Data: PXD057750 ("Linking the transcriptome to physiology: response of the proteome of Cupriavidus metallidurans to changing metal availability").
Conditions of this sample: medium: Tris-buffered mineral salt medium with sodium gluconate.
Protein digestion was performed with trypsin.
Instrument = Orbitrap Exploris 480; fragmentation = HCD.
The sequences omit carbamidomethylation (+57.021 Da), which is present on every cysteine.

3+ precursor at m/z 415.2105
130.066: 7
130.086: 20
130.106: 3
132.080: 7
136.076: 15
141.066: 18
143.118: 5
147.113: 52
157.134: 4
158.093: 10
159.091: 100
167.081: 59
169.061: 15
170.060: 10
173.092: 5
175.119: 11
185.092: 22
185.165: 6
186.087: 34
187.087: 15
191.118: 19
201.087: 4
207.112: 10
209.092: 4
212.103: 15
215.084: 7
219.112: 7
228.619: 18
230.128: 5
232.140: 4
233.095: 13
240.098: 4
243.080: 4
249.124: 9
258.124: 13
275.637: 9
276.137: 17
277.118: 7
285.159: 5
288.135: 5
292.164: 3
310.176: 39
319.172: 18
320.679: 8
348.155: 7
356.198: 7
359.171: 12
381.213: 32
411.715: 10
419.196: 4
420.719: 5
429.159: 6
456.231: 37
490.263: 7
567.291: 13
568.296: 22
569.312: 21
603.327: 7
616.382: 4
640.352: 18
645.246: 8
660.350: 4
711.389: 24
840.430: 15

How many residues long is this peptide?
Number of residues: 12.

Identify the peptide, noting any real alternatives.
ANAFEAAIHSGR
P(correct): 0.99

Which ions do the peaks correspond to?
[(158.093, "a2"), (169.061, "b2-NH3"), (175.119, "y1"), (186.087, "b2"), (228.619, "y4 2+"), (232.140, "y2"), (240.098, "b3-NH3"), (285.159, "y5 2+"), (319.172, "y3"), (320.679, "y6 2+"), (348.155, "internal AFE"), (356.198, "y7 2+"), (411.715, "y8-H2O 2+"), (420.719, "y8 2+"), (456.231, "y4"), (569.312, "y5"), (640.352, "y6"), (711.389, "y7"), (840.430, "y8")]